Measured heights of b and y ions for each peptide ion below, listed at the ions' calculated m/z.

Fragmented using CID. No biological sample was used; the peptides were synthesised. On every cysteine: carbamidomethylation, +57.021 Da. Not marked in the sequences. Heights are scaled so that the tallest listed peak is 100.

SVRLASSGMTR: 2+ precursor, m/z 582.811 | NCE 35
175.119:8% = y1
187.108:6% = b2
264.169:1% = b5 2+
276.134:3% = y5 2+
276.167:3% = y2
307.685:1% = b6 2+
343.209:18% = b3
351.201:1% = b7 2+
355.169:2% = y7 2+
407.207:5% = y3
445.232:1% = b9 2+
456.293:4% = b4
464.229:11% = y4
489.761:12% = y9 2+
495.755:5% = b10 2+
527.330:12% = b5
539.295:10% = y10 2+
551.261:100% = y5
614.362:6% = b6
638.293:34% = y6
701.394:8% = b7
709.330:58% = y7
758.416:18% = b8
822.414:70% = y8
889.456:34% = b9
978.515:1% = y9
990.504:24% = b10

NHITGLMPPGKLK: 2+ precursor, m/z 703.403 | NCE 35
252.109:18% = b2
260.197:6% = y2
320.213:2% = y6 2+
365.193:30% = b3
384.197:3% = b7 2+
388.292:2% = y3
442.275:6% = y8 2+
445.313:6% = y4
466.241:11% = b4
481.250:5% = b9 2+
521.310:3% = y10 2+
523.262:11% = b5
542.366:6% = y5
630.350:26% = b12 2+
636.346:28% = b6
639.419:100% = y6
646.381:22% = y12 2+
767.387:58% = b7
770.459:23% = y7
864.440:6% = b8
883.543:10% = y8
940.565:27% = y9
961.492:4% = b9
1018.514:4% = b10
1041.613:71% = y10
1146.609:7% = b11
1154.697:24% = y11
1259.693:10% = b12

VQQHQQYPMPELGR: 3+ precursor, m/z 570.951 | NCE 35
173.116:1% = y3 2+
175.119:7% = y1
228.134:3% = b2
232.140:1% = y2
247.130:2% = b4 2+
286.164:21% = y5 2+
311.159:1% = b5 2+
345.224:31% = y3
351.684:2% = y6 2+
356.193:6% = b3
400.210:54% = y7 2+
456.720:32% = b7 2+
474.267:9% = y4
481.742:14% = y8 2+
493.252:4% = b4
545.771:3% = y9 2+
571.320:1% = y5
609.800:3% = y10 2+
619.293:3% = b10 2+
621.310:1% = b5
678.330:3% = y11 2+
683.814:2% = b11 2+
702.360:10% = y6
740.356:3% = b12 2+
742.359:18% = y12 2+
749.369:8% = b6
768.867:2% = b13 2+
799.413:100% = y7
806.388:4% = y13 2+
912.432:19% = b7
962.476:3% = y8
1009.485:1% = b8
1090.535:1% = y9
1140.526:5% = b9
1218.594:1% = y10
1237.578:1% = b10

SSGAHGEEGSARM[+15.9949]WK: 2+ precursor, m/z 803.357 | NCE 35
333.192:2% = y2
440.189:29% = b5
480.228:7% = y3
497.210:8% = b6
563.747:3% = b12 2+
583.767:3% = y10 2+
626.253:34% = b7
636.329:2% = y4
637.265:12% = b13 2+
652.296:76% = y11 2+
687.815:10% = y12 2+
707.366:100% = y5
716.325:56% = y13 2+
730.305:47% = b14 2+
755.295:43% = b8
759.841:7% = y14 2+
794.398:98% = y6
812.317:2% = b9
851.419:44% = y7
899.349:7% = b10
980.462:29% = y8
1109.504:7% = y9
1126.487:7% = b12
1166.526:42% = y10
1303.585:2% = y11
1459.602:5% = b14

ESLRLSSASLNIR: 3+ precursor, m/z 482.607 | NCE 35
175.119:5% = y1
201.627:27% = y3 2+
217.082:2% = b2
258.169:7% = y4 2+
288.203:10% = y2
300.179:2% = b5 2+
301.685:23% = y5 2+
330.166:2% = b3
337.203:18% = y6 2+
343.695:3% = b6 2+
380.719:15% = y7 2+
387.211:3% = b7 2+
402.246:78% = y3
422.730:13% = b8 2+
424.235:7% = y8 2+
466.246:13% = b9 2+
486.267:1% = b4
515.330:51% = y4
522.788:5% = b10 2+
558.828:5% = y10 2+
579.809:2% = b11 2+
599.351:3% = b5
602.362:100% = y5
615.370:10% = y11 2+
673.399:27% = y6
686.383:3% = b6
760.431:25% = y7
773.415:3% = b7
844.452:3% = b8
847.463:1% = y8
931.484:1% = b9

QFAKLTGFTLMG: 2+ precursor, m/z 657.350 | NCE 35
207.080:2% = y2
276.134:1% = b2
320.164:1% = y3
345.203:1% = b6 2+
347.171:2% = b3
373.713:1% = b7 2+
421.212:4% = y4
447.248:1% = b8 2+
475.266:1% = b4
497.771:2% = b9 2+
519.786:1% = y10 2+
554.313:20% = b10 2+
568.280:3% = y5
588.350:3% = b5
593.320:2% = y11 2+
619.834:100% = b11 2+
625.301:7% = y6
689.398:2% = b6
726.349:2% = y7
746.420:1% = b7
839.433:1% = y8
893.488:4% = b8
967.528:2% = y9
994.536:1% = b9
1038.565:2% = y10
1107.620:4% = b10
1185.634:1% = y11

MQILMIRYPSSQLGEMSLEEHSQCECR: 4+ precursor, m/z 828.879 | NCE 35
260.106:8% = b2
326.129:1% = y7 3+
335.150:1% = y2
369.143:1% = y8 3+
373.190:12% = b3
376.644:1% = y5 2+
412.157:1% = y9 3+
420.160:1% = y6 2+
443.754:3% = b7 2+
464.192:1% = y3
486.274:5% = b4
488.690:1% = y7 2+
525.285:2% = b8 2+
553.211:1% = y8 2+
565.557:8% = y13 3+
584.564:1% = y14 3+
617.315:7% = b5
617.328:7% = b10 2+
617.732:7% = y9 2+
622.259:1% = y15 3+
624.223:1% = y4
664.945:2% = y16 3+
674.274:4% = y10 2+
717.790:5% = y11 2+
724.873:8% = b12 2+
730.399:5% = b6
752.281:1% = y5
755.317:16% = y19 3+
781.415:14% = b13 2+
783.311:13% = y12 2+
809.926:15% = b14 2+
839.313:4% = y6
847.832:3% = y13 2+
854.411:3% = b22 3+
861.706:25% = y21 3+
874.447:20% = b15 2+
876.343:51% = y14 2+
886.500:4% = b7
932.885:14% = y15 2+
939.967:2% = b16 2+
943.080:59% = y23 3+
950.441:1% = b24 3+
976.372:5% = y7
980.775:100% = y24 3+
983.483:4% = b17 2+
993.455:2% = b25 3+
996.914:2% = y16 2+
1040.025:3% = b18 2+
1040.430:3% = y17 2+
1049.563:18% = b8
1061.156:15% = y26 3+
1083.946:3% = y18 2+
1104.547:1% = b19 2+
1105.415:2% = y8
1132.472:8% = y19 2+
1146.616:4% = b9
1214.004:3% = y20 2+
1233.648:1% = b10
1234.458:2% = y9
1281.114:1% = b22 2+
1320.680:1% = b11
1345.143:1% = b23 2+
1347.542:1% = y10
1348.597:1% = y22 2+
1414.117:1% = y23 2+
1434.574:1% = y11
1448.739:1% = b12
1470.659:1% = y24 2+
1527.201:1% = y25 2+
1561.823:1% = b13
1569.695:1% = b26 2+
1751.678:1% = y14

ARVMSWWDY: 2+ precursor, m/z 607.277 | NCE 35
182.081:12% = y1
228.146:4% = b2
297.108:48% = y2
327.214:4% = b3
366.187:1% = b6 2+
458.254:50% = b4
459.226:16% = b7 2+
483.187:42% = y3
516.740:67% = b8 2+
545.286:26% = b5
669.267:15% = y4
731.366:79% = b6
756.299:21% = y5
887.339:3% = y6
917.445:100% = b7
986.408:6% = y7
1032.472:66% = b8
1142.509:1% = y8

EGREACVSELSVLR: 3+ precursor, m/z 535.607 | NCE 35
172.090:1% = b3 2+
175.119:9% = y1
187.071:4% = b2
194.139:1% = y3 2+
236.611:1% = b4 2+
237.655:1% = y4 2+
272.130:5% = b5 2+
288.203:22% = y2
294.197:23% = y5 2+
343.172:8% = b3
352.145:6% = b6 2+
387.271:45% = y3
401.679:33% = b7 2+
402.235:33% = y7 2+
445.195:24% = b8 2+
451.769:10% = y8 2+
472.215:7% = b4
474.303:100% = y4
509.717:72% = b9 2+
543.252:6% = b5
566.259:49% = b10 2+
567.303:8% = y10 2+
587.388:72% = y5
609.775:24% = b11 2+
631.824:3% = y11 2+
659.309:7% = b12 2+
703.283:16% = b6
709.875:5% = y12 2+
715.851:7% = b13 2+
716.430:41% = y6
738.385:6% = y13 2+
802.351:17% = b7
803.462:49% = y7
889.383:4% = b8
902.531:7% = y8
1018.426:5% = b9
1131.510:1% = b10
1218.542:1% = b11

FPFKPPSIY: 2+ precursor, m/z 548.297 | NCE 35
182.081:5% = y1
245.128:9% = b2
260.650:1% = b4 2+
295.165:4% = y2
309.176:1% = b5 2+
357.702:1% = b6 2+
382.197:1% = y3
392.197:5% = b3
401.218:1% = b7 2+
426.237:3% = y7 2+
457.760:17% = b8 2+
474.763:100% = y8 2+
479.250:1% = y4
520.292:11% = b4
576.303:20% = y5
617.345:1% = b5
704.398:9% = y6
714.397:1% = b6
801.429:5% = b7
851.466:34% = y7
914.513:15% = b8
948.519:4% = y8

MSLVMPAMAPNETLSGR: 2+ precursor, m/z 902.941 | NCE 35
319.172:2% = y3
332.164:6% = b3
431.232:12% = b4
432.257:9% = y4
437.225:1% = y8 2+
533.304:3% = y5
538.264:1% = y10 2+
562.273:18% = b5
573.782:1% = y11 2+
659.326:2% = b6
662.347:1% = y6
730.363:4% = b7
776.390:1% = y7
793.905:1% = y15 2+
861.403:9% = b8
873.442:38% = y8
932.440:7% = b9
944.480:28% = y9
1029.493:1% = b10
1075.520:8% = y10
1143.536:1% = b11
1146.557:4% = y11
1243.610:100% = y12
1272.578:1% = b12
1374.650:12% = y13
1473.719:1% = y14
1486.710:1% = b14
1573.742:1% = b15

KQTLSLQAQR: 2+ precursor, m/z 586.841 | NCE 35
175.119:4% = y1
257.161:13% = b2
279.666:1% = b5 2+
303.178:5% = y2
308.182:2% = y5 2+
336.208:1% = b6 2+
351.698:1% = y6 2+
358.208:3% = b3
374.215:18% = y3
400.237:1% = b7 2+
408.240:2% = y7 2+
458.764:1% = y8 2+
471.293:9% = b4
502.273:25% = y4
522.793:14% = y9 2+
558.325:8% = b5
615.357:24% = y5
671.409:6% = b6
702.389:60% = y6
799.467:6% = b7
815.473:41% = y7
870.504:3% = b8
916.521:100% = y8
998.563:6% = b9
1044.580:69% = y9

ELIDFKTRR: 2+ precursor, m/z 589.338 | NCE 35
175.119:7% = y1
243.134:4% = b2
280.685:2% = y4 2+
331.220:1% = y2
354.219:100% = y5 2+
356.218:1% = b3
411.733:7% = y6 2+
424.232:1% = b7 2+
432.268:5% = y3
468.275:8% = y7 2+
471.245:4% = b4
502.282:2% = b8 2+
524.817:34% = y8 2+
560.363:5% = y4
618.313:1% = b5
707.431:11% = y5
746.408:2% = b6
822.458:2% = y6
847.456:1% = b7
935.542:1% = y7
1003.557:13% = b8

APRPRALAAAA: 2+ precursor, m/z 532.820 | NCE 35
161.092:4% = y2
169.097:2% = b2
232.129:1% = y3
289.680:11% = b5 2+
303.166:1% = y4
322.198:1% = y7 2+
325.198:12% = b3
370.724:1% = y8 2+
381.740:5% = b7 2+
416.250:1% = y5
417.259:12% = b8 2+
448.775:12% = y9 2+
452.777:28% = b9 2+
487.287:2% = y6
488.296:39% = b10 2+
497.301:100% = y10 2+
578.352:4% = b5
643.389:1% = y7
649.389:1% = b6
740.441:36% = y8
762.473:1% = b7
833.510:1% = b8
896.542:1% = y9
904.548:1% = b9
975.585:1% = b10
993.595:1% = y10